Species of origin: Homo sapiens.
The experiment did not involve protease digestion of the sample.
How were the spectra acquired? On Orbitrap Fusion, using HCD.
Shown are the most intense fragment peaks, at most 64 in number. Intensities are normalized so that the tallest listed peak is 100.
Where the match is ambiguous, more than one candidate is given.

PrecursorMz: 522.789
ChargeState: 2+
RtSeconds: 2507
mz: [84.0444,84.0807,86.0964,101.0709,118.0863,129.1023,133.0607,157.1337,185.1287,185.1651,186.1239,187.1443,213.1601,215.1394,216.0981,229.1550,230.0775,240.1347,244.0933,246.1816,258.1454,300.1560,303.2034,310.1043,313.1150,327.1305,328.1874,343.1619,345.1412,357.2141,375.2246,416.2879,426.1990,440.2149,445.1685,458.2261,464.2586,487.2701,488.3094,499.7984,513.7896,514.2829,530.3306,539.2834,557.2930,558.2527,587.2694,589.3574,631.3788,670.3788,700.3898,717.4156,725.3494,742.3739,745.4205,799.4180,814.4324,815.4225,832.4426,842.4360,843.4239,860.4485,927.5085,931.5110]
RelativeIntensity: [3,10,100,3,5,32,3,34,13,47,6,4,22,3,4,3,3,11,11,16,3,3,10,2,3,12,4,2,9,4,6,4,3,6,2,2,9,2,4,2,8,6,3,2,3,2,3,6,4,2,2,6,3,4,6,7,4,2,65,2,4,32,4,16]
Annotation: imm(L/I) at 86.0964, a2 at 157.1337, y8 at 860.4485, y2 at 246.1816, b2 at 185.1287, y3 at 303.2034, imm(K-NH3) at 84.0807, internal GK at 186.1239, y7 at 745.4205, y1 at 118.0863, internal NT at 216.0981, y6 at 631.3788, b7 at 742.3739, y4 at 416.2879, y8-NH3 at 843.4239, b3 at 300.1560, y5 at 530.3306, internal DN at 230.0775, y2-NH3 at 229.1550, b7-NH3 at 725.3494, y8-H2O at 842.4360, internal DNTN at 445.1685, internal LDN at 343.1619, y9^2 at 487.2701
Sequences that fit:
* ALDNTNIGKV (0.99)
Mods: none | Formula: C44H77N13O16 | Explained intensity: 44% | Backbone bonds with an ion: 9 of 9 | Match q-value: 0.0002 | Precursor neutral mass: 1043.563 Da
Probable second peptide in the scan: IVDQTIEKV, charge 2, m/z 522.80; its peaks: b2 at 213.1601, b3 at 328.1874, y3 at 375.2246, y4 at 488.3094, b5 at 557.2930, y5 at 589.3574, b6 at 670.3788, y6 at 717.4156, b7 at 799.4180, y7 at 832.4426, y8 at 931.5110